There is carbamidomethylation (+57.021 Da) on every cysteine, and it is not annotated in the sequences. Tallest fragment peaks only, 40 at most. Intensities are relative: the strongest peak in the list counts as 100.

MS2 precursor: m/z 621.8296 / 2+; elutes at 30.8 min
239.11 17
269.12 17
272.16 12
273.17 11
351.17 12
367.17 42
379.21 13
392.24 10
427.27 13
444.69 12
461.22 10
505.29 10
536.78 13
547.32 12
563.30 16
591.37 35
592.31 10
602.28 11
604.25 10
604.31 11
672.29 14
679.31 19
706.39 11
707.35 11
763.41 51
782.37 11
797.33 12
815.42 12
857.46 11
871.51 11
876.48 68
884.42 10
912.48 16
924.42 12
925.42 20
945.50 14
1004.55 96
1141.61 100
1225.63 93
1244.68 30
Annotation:
591.37  y5
706.39  y6
763.41  y7
876.48  y8
1004.55  y9
1141.61  y10
239.11  b2
367.17  b3
427.27  y4-17
379.21  internal-HQL
ID: THQLGDFIGVR, probability 0.99
PTMs: none | Chemical formula: C55H87N17O16 | Error: -5.6 ppm | Matched intensity: 49% | Backbone bonds with an ion: 6 of 10 | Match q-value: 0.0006 | Source protein: Acetyltransferase (CCNA_02731, A0A0H3CCY3) | Protein positions: 129-139 | Taxon: Caulobacter vibrioides | Neutral mass: 1241.645 Da

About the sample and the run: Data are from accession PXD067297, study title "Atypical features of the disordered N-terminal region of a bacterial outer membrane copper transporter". Organism(s): Caulobacter vibrioides NA1000. Conditions of this sample: strain: NA1000; medium: PYE. Proteolytic enzyme: trypsin. These spectra were measured on timsTOF Pro.